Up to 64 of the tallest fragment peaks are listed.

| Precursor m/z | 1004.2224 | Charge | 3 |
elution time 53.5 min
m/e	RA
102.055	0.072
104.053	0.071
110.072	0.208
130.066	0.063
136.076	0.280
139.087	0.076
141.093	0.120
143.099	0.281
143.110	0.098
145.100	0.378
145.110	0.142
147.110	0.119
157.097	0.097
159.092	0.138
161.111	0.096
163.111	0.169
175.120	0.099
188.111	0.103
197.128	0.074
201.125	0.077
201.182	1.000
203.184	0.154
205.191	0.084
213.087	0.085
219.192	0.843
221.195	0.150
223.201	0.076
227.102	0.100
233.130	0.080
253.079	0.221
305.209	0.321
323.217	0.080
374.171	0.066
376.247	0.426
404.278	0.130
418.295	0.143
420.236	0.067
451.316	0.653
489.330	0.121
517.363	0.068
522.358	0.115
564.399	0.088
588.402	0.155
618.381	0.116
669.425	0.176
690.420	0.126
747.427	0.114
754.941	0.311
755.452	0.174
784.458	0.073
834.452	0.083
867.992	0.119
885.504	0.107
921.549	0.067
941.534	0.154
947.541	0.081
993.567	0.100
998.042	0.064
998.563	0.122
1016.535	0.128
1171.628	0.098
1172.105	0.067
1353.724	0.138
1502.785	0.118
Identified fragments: 451.316 = y1 +K(+304.21) | 522.358 = y2 +A | 669.425 = y3 +F | 784.458 = y4 +D | 885.504 = y5 +T | 1016.535 = y6 +M | 1502.785 = y10 | 376.247 = b1 +(+304.21)-A | 489.330 = b2 +L | 618.381 = b3 +E | 747.427 = b4 +E | 834.452 = b5 +S | 947.541 = b6 +I | 690.420 = b7++ +K(+304.21) | 754.941 = b8++ +E | 867.992 = b10++ +PE | 941.534 = b11++ +F | 1171.628 = b15++ | 998.563 = precursor-NH3+++ | 374.171 = int. PEF | 102.055 = immonium E | 104.053 = immonium M
Peptide: (+304.21)-ALEESIK(+304.21)EPEFIMTDFAK(+304.21)
Reliability: very high, 99%
Mods: an iTRAQ 8-plex tag on the N-terminus, an iTRAQ 8-plex tag on K7 and an iTRAQ 8-plex tag on K18 | Formula: C116[13C]21H220N29[15N]3O40S | Calculated monoisotopic mass: 3009.6501 Da | Explained intensity: 33% | Bonds covered: 16 of 17 | From protein: E1 ubiquitin-activating enzyme (C7M84_022108, A0A423U7J2) | Location: 265-282

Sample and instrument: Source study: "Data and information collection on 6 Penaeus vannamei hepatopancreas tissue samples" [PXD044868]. Taxonomy: Penaeus vannamei. Recorded for this sample: material: hepatopancreas; treatment: white spot syndrome virus infection; time: 12 h post infection. Digestion enzyme: trypsin. Recorded on Q Exactive HF.